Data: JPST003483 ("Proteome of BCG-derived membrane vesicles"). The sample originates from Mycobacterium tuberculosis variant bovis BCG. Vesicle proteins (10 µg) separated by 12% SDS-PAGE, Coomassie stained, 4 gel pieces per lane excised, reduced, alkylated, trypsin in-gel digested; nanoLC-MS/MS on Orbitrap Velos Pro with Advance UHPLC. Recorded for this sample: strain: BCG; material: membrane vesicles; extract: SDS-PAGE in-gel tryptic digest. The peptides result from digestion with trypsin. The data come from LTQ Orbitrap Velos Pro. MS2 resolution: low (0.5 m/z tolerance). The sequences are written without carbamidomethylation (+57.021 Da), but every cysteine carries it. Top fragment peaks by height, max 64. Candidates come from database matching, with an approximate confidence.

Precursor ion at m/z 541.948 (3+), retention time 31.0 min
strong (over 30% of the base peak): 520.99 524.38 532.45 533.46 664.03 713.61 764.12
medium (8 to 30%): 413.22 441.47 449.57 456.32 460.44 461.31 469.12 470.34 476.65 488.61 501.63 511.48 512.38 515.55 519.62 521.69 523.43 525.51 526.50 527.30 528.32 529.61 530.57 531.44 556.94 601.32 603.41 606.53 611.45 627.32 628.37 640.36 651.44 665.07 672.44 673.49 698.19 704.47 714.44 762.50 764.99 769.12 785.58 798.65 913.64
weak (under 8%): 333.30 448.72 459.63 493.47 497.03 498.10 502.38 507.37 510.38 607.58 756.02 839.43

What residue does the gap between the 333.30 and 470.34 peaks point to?
They sit 137.04 apart, and that matches histidine (H) (residue mass 137.06).

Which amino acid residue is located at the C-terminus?
Arginine [R].

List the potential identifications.
PTVDVGAAQLAMHSAR [0.99]

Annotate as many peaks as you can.
y3 333.30
b4 413.22
y4 470.34
b5 or b11²⁺ 512.38
y11²⁺ 556.94
y5 601.32
y12²⁺ 606.53
b7 640.36
y13²⁺ 664.03
y6 672.44
y14²⁺ 713.61
y15²⁺ 764.12
y7 785.58
b9 839.43
y8 913.64

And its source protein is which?
Probable M18 family aminopeptidase 2 (apeB, P9WHT1), residues 392 to 407.

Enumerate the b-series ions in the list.
b4, b7 and b9.

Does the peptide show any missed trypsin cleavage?
Missed cleavages: none.

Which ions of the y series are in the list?
y3, y4, y5, y6, y7, y8, y11, y12, y13, y14 and y15.